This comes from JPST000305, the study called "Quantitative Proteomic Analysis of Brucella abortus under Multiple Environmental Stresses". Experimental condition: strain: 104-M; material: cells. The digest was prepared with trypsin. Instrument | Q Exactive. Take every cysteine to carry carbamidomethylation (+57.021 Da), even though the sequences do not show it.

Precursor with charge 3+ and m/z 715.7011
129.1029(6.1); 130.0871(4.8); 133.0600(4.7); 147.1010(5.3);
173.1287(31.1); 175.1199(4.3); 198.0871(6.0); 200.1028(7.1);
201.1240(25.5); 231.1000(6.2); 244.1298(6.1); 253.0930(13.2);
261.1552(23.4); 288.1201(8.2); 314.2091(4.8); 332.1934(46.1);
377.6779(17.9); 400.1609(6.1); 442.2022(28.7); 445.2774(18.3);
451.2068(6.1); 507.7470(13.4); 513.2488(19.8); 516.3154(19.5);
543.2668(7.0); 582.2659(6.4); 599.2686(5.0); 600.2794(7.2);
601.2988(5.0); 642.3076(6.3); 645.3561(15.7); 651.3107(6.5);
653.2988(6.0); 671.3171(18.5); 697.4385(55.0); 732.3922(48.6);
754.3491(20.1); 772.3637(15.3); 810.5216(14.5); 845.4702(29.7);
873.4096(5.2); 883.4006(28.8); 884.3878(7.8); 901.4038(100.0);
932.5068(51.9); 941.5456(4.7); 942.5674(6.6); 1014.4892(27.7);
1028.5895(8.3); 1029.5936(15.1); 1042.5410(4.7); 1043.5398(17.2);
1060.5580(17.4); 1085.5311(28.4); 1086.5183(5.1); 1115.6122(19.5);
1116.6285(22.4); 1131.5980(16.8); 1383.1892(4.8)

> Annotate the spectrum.
901.4038  b8
932.5068  y9
732.3922  y7
332.1934  y3
173.1287  internal IS-28
845.4702  y8
883.4006  b8-18
442.2022  b8-18^2+
1085.5311  b10
1014.4892  b9
201.1240  internal IS
261.1552  y2
754.3491  b7-18
513.2488  b4
516.3154  y5
671.3171  b6
445.2774  y4
377.6779  b7-18^2+
1060.5580  y10
1043.5398  y10-17
1131.5980  y11
645.3561  y6
772.3637  b7
507.7470  b9^2+
253.0930  b2
288.1201  internal SEA
600.2794  b5
200.1028  internal AQ
543.2668  b10^2+
582.2659  b5-18
642.3076  b12-17^2+
231.1000  internal TE
244.1298  y2-17
129.1029  y1-18
400.1609  b3
451.2068  b8^2+
653.2988  b6-18
873.4096  a8
130.0871  y1-17
1042.5410  y10-18

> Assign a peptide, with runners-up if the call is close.
HDFISATELAQSLSEAIANK (99%)

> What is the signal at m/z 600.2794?
At m/z 600.2794: b5, corresponding to the first 5 residues (HDFIS), charge 1+.

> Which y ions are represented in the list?
y2, y3, y4, y5, y6, y7, y8, y9, y10 and y11.